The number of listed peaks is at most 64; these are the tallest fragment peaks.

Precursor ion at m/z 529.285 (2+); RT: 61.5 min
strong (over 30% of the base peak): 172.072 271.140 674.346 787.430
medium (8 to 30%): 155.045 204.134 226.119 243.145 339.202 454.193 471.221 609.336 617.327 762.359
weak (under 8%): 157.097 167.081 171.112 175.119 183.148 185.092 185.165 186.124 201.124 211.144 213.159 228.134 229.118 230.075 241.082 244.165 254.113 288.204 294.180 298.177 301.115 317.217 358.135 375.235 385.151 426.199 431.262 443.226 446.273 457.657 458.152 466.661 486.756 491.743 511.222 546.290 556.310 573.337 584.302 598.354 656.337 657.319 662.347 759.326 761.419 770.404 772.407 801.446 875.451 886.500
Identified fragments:
mz,ion
674.346,y(7)
172.072,b(2)
787.430,y(8)
271.140,b(3)
243.145,a(3)
155.045,b(2)-NH3
617.327,y(6)
204.134,y(2)
546.290,y(5)
431.262,y(4)
185.165,internal VL-CO
317.217,y(3)
886.500,y(9)
657.319,y(7)-NH3
213.159,internal VL
358.135,internal GADN
228.134,internal NL
254.113,b(3)-NH3
186.124,y(2)-H2O
770.404,y(8)-NH3
656.337,y(7)-H2O
171.112,internal LG
230.075,internal DN
301.115,internal ADN
Rank 1: GNVLGADNLGK
Chance of being right: 0.99
Modified residues: none
Molecular formula: C44H76N14O16
Monoisotopic mass: 1056.5564 Da
Matched intensity: 68%
Bonds covered: 8 of 10
From protein: RNA 3'-terminal phosphate cyclase (rtcA, O66884)
Protein positions: 266-276
Taxon: Aquifex aeolicus
Precursor neutral mass: 1056.555 Da
Order not shown by the fragments: G1-N2, G10-K11

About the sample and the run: Sample source (organism): Aquifex aeolicus. Sample details: strain: VF5; material: cells; medium: SME mineral medium with thiosulfate under H2/CO2; time: late exponential phase; extract: total protein extract (5% SDS), S-Trap digestion. The proteins had been digested by trypsin. Instrument: Q Exactive (fragmentation by HCD).